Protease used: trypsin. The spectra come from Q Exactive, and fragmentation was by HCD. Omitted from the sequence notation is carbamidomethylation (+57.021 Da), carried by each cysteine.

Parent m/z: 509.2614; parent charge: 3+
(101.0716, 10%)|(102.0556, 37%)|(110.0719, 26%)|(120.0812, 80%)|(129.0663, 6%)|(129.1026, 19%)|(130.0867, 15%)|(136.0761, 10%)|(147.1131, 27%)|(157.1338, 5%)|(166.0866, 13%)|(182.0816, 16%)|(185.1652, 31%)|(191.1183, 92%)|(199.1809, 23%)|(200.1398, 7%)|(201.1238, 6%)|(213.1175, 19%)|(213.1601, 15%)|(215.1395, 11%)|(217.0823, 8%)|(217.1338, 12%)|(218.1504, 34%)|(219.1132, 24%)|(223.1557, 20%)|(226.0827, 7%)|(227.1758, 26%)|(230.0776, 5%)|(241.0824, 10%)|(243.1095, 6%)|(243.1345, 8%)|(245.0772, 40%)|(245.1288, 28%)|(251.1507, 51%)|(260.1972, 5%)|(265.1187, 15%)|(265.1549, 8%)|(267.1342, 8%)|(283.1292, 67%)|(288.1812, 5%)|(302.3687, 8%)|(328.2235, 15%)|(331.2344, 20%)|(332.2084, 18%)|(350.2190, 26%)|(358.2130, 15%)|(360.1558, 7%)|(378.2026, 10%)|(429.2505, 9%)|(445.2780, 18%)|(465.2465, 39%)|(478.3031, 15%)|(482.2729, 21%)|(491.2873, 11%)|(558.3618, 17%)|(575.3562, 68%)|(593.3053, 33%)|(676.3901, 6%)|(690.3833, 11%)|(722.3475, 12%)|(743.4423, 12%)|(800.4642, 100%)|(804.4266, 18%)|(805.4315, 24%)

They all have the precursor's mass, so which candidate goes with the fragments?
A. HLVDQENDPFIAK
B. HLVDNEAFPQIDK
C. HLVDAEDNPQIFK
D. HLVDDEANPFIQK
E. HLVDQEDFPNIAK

A fits best. b and y ions matched: 13 for A, 4 for B, 4 for C, 4 for D and 10 for E.

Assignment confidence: high
Peak labels:
* 147.1131 = y1+
* 218.1504 = y2+
* 331.2344 = y3+
* 478.3031 = y4+
* 575.3562 = y5+
* 288.1812 = y5++
* 690.3833 = y6+
* 804.4266 = y7+
* 251.1507 = b2+
* 350.2190 = b3+
* 465.2465 = b4+
* 593.3053 = b5+
* 722.3475 = b6+
* 129.1026 = y1-H2O+
* 130.0867 = y1-NH3+
* 200.1398 = y2-H2O+
* 201.1238 = y2-NH3+
* 332.2084 = b3-H2O+
* 223.1557 = a2+
* 358.2130 = internal PFI
* 360.1558 = internal DPF
* 429.2505 = internal PFIA
* 101.0716 = imm. Q
* 102.0556 = imm. E
* 110.0719 = imm. H
* 120.0812 = imm. F